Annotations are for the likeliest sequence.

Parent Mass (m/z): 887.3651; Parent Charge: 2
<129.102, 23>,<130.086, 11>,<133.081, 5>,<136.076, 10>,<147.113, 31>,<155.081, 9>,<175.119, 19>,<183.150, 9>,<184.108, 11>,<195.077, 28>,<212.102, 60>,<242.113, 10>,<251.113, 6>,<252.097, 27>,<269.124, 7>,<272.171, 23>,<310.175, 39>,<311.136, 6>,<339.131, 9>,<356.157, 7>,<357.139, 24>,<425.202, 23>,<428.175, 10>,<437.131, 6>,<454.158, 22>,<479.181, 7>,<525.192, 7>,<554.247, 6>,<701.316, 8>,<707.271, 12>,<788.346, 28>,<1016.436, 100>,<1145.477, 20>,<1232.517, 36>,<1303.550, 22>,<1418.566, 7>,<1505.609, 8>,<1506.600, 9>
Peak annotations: {"147.113": "y1", "310.175": "y2", "425.202": "y3", "554.247": "y4", "701.316": "y5", "788.346": "y6", "1016.436": "y8", "1145.477": "y9", "1232.517": "y10", "1303.550": "y11", "1418.566": "y12", "1505.609": "y13", "212.102": "b2", "269.124": "b3", "356.157": "b4", "129.102": "y1-H2O", "130.086": "y1-NH3", "195.077": "b2-NH3", "251.113": "b3-H2O", "252.097": "b3-NH3", "339.131": "b4-NH3", "454.158": "b5-NH3", "525.192": "b6-NH3", "184.108": "a2", "155.081": "int. PG", "242.113": "int. PGS", "357.139": "int. PGSD", "428.175": "int. PGSDA", "707.271": "int. PMSFED", "136.076": "Imm-Y", "1506.600": "y13 isotope"}
Ranking: {"NPGSDASEPMSFEDYK": 0.99}
Mods: none; Formula: C75H108N18O30S; Intensity explained: 89%; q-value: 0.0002; Protein: Periplasmic nitrate reductase (napA, Q8XE47); Organism: Escherichia coli; Observed mass: 1772.716 Da

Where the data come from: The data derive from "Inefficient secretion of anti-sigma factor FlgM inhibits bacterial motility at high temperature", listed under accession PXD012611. Biological source: Escherichia coli. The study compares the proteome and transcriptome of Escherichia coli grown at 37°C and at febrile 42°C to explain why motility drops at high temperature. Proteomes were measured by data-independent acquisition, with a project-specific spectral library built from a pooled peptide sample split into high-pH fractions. Protein digestion was performed with trypsin. Analysis was carried out on Q Exactive.